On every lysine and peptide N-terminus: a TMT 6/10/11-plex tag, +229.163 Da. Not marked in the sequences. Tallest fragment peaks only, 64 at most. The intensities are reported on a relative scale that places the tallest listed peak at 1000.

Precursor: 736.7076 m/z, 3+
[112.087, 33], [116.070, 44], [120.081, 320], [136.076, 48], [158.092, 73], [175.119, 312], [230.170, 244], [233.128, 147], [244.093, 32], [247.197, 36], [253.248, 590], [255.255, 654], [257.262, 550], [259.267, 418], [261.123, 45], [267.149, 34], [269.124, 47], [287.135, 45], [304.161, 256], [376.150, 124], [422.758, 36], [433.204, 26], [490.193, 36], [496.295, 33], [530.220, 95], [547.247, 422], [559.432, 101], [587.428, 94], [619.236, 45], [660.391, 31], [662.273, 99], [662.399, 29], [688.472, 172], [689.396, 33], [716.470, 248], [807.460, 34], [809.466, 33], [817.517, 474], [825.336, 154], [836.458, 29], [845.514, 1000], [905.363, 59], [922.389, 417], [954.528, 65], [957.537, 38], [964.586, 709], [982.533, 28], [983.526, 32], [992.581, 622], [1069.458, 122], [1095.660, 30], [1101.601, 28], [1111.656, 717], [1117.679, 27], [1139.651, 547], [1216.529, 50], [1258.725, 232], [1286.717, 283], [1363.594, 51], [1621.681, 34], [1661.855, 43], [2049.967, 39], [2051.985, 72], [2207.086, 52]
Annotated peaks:
112.087,imm R-17
120.081,imm F
136.076,imm Y
158.092,y1-17
175.119,y1
230.170,tag ion
233.128,internal PY-28
244.093,internal NE
261.123,internal PY
287.135,y2-17
304.161,y2
376.150,internal PYD
433.204,y3
490.193,internal PYDN
530.220,y4-17
547.247,y4
559.432,a1
587.428,b1
619.236,internal PYDNE
662.273,y5
688.472,a2
716.470,b2
817.517,a3
825.336,y6
845.514,b3
905.363,y7-17
922.389,y7
964.586,a4
992.581,b4
1069.458,y8
1111.656,a5
1139.651,b5
1216.529,y9
1258.725,a6
1286.717,b6
1363.594,y10
1621.681,y12
1661.855,b9
Candidate peptides:
* KEEFFFPYDNEER [firm]
Modified residues: only the fixed ones
Calculated monoisotopic mass: 2207.0941 Da
Precursor mass error: +3.1 ppm
Bonds covered: 12 of 12
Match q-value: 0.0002
Protein match: p54 protein (p54, O49927)
Residues: 462-474
Organism: Pisum sativum

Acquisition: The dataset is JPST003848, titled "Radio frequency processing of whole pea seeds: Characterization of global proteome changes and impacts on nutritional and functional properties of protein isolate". Source species: Lathyrus oleraceus subsp. oleraceus. The sample: material: seed protein isolate. Digestion was done with trypsin. What were the spectra measured on? Q Exactive.